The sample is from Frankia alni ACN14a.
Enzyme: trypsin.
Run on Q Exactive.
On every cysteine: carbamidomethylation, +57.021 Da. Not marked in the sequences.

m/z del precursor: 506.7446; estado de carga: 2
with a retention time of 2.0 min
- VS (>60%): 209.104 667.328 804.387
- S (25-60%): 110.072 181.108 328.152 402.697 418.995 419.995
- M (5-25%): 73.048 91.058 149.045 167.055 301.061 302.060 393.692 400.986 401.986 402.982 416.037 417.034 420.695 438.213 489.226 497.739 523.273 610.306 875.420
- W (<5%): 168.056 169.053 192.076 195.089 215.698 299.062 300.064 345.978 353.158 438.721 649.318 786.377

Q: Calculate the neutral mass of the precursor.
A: It comes to 1011.475 Da, via (m/z − 1.00728) × 2.

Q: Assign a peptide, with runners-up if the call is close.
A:
1. HAHGSPGHGR | confident

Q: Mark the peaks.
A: y5 523.273, y6 610.306, y7 667.328, y8 804.387, y8++ 402.697, y9 875.420, y9++ 438.213, b2 209.104, y7-H2O 649.318, y8-H2O 786.377, y8-H2O++ 393.692, b3-H2O 328.152, a2 181.108, precursor-H2O++ 497.739, int(HG) 195.089, int(AHGS) 353.158, immonium H 110.072

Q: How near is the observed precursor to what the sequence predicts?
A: Using the theoretical m/z of 506.7446, one obtains an error of -0.1 ppm.

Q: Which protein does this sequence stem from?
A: Secondary thiamine-phosphate synthase enzyme (FRAAL5049, Q0RFQ2), residues 79 to 88.